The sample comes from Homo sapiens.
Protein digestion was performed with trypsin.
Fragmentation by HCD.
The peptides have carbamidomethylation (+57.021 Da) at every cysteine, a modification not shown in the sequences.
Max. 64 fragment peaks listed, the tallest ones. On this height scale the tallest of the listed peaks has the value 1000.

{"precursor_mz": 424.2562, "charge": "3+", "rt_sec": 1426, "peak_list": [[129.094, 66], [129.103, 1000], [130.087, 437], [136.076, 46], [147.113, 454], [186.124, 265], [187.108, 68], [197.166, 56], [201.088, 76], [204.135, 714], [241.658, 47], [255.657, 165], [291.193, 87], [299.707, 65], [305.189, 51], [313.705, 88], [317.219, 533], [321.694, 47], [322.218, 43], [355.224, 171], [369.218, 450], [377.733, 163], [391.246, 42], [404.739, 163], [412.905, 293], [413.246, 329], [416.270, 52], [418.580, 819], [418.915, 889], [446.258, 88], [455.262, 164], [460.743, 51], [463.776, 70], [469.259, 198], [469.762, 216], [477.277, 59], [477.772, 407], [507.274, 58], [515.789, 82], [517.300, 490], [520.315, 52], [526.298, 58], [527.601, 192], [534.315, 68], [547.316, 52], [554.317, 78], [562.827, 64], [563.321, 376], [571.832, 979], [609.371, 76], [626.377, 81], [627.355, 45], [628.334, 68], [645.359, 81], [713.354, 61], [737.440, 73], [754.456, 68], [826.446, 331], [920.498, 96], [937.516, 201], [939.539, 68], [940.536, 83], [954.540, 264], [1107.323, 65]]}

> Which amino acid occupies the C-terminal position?
K, that is, lysine.

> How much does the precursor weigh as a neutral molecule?
Using (m/z − 1.00728) × 3, the mass is 1269.747 Da.

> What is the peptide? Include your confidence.
KLREVQAEIGK (99%)

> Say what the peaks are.
y1 +K at 147.113 | y2 +G at 204.135 | y3 +I at 317.219 | y4 +E at 446.258 | y5 +A at 517.300 | y6 +Q at 645.359 | y10^2 at 571.832 | b5^2 at 313.705 | b6 +Q at 754.456 | b6^2 at 377.733 | b8 +AE at 954.540 | b8^2 at 477.772 | b9^2 +I at 534.315 | b10^2 +G at 562.827 | y1-H2O at 129.103 | y1-NH3 at 130.087 | y2-H2O at 186.124 | y2-NH3 at 187.108 | y6-NH3 at 628.334 | y10-NH3^2 at 563.321 | b4-NH3^2 at 255.657 | b5-NH3 at 609.371 | b5-NH3^2 at 305.189 | b6-NH3^2 at 369.218 | b7-NH3^2 at 404.739 | b8-NH3 at 937.516 | b8-NH3^2 at 469.259 | b10-NH3^2 at 554.317 | p-NH3^3 at 418.580 | internal AE at 201.088 | p-NH3^3 M+1 at 418.915 | b8-NH3^2 M+1 at 469.762